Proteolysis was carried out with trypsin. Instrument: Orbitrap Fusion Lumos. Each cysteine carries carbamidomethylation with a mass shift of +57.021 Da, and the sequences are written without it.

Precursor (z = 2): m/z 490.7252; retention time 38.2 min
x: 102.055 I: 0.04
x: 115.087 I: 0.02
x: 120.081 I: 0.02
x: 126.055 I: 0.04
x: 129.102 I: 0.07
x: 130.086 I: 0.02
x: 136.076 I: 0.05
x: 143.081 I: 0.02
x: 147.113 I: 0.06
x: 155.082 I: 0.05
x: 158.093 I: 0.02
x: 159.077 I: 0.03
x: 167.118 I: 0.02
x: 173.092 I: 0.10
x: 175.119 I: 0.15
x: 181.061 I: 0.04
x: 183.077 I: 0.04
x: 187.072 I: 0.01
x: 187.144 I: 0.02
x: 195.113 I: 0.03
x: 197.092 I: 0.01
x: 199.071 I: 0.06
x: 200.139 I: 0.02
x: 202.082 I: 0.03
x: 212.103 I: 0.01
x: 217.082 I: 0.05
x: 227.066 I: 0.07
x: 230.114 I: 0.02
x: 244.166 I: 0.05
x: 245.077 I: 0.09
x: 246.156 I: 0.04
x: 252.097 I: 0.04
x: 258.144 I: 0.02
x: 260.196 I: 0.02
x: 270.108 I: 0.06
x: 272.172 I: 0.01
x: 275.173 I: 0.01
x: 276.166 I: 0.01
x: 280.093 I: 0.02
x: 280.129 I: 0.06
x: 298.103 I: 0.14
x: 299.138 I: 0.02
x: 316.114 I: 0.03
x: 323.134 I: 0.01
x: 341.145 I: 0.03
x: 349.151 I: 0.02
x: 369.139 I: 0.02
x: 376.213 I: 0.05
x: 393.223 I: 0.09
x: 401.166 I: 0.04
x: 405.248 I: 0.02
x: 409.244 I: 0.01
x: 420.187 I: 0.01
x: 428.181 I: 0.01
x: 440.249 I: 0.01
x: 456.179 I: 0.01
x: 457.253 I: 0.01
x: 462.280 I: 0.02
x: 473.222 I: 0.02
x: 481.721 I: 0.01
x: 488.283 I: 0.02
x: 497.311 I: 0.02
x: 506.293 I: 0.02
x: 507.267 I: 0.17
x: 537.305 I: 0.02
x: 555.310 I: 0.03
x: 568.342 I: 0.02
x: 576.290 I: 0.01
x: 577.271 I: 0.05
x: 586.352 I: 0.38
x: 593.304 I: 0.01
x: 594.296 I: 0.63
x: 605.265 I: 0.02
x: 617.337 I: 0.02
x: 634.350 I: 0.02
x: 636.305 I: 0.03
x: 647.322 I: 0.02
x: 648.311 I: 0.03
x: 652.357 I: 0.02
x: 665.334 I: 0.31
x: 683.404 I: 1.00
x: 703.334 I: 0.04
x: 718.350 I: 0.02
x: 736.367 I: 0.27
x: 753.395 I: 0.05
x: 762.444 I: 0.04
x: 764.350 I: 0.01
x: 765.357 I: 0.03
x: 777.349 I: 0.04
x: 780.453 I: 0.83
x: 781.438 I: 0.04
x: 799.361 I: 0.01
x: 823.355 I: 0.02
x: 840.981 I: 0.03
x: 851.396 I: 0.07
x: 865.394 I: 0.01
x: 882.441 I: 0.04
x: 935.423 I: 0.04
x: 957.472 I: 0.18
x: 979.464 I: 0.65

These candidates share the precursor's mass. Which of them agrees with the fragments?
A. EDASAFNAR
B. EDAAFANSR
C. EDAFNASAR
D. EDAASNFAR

Answer: D (EDAASNFAR). The b and y ion matches total 8 for A, 8 for B, 7 for C and 10 for D.

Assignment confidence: very high
Explained peaks: a1 (102.055) | immonium F (120.081) | y1-NH3 (158.093) | y1 (175.119) | internal AAS-H2O (212.103) | a2 (217.082) | b2-H2O (227.066) | internal AAS (230.114) | b2 (245.077) | y2 (246.156) | b3-H2O (298.103) | b3 (316.114) | internal SNF (349.151) | b4-H2O (369.139) | y3 (393.223) | internal ASNF (420.187) | b5-H2O (456.179) | parent-H2O++ (481.721) | y4 (507.267) | y5-H2O (576.290) | y5-NH3 (577.271) | y5 (594.296) | y6-H2O (647.322) | y6-NH3 (648.311) | y6 (665.334) | y7-H2O (718.350) | y7 (736.367) | y8 (851.396)